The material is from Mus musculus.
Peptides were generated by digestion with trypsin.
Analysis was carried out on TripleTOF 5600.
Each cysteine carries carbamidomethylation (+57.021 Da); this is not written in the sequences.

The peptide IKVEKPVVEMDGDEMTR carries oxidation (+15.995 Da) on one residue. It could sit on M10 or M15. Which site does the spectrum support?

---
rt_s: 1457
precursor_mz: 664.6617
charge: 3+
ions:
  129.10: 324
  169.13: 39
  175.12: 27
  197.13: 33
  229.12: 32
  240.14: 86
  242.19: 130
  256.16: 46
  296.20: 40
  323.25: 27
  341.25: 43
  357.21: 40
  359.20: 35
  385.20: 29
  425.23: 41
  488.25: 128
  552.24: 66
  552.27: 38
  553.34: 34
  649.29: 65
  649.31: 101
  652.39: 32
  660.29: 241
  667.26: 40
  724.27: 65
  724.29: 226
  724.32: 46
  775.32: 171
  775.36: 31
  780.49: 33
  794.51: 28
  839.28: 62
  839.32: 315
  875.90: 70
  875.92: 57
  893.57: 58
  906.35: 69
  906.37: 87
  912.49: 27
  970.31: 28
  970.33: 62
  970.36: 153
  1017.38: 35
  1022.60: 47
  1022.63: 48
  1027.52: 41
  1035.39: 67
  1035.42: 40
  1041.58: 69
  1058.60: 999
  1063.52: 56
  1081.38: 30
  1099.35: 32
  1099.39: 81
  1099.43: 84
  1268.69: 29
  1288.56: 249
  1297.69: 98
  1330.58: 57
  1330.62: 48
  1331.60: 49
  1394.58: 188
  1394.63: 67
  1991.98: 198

M15 is the modified position, so the peptide reads IKVEKPVVEMDGDEM[Oxidation]TR. A modification at M15 accounts for y4 at 552.24, y6 at 724.29 and y7 at 839.32, whereas one at M10 does not.

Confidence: 99%
Annotation: y7 (839.32), y6-CH4SO (660.29), y6 (724.29), y12 (1394.58), y7-CH4SO (775.32), y8 (970.36), b2 (242.19), y9 (1099.39), y15++ (875.90), y4 (552.24), b8 (893.57), y12-CH4SO (1330.58), b9 (1022.63), b3 (341.25), int(PVVE) (425.23), int(PVV) (296.20), int(KVE) (357.21), y5 (667.26), y3-CH4SO (359.20), y9-H2O (1081.38), b11 (1268.69), b7 (794.51), y1 (175.12), b3-H2O (323.25)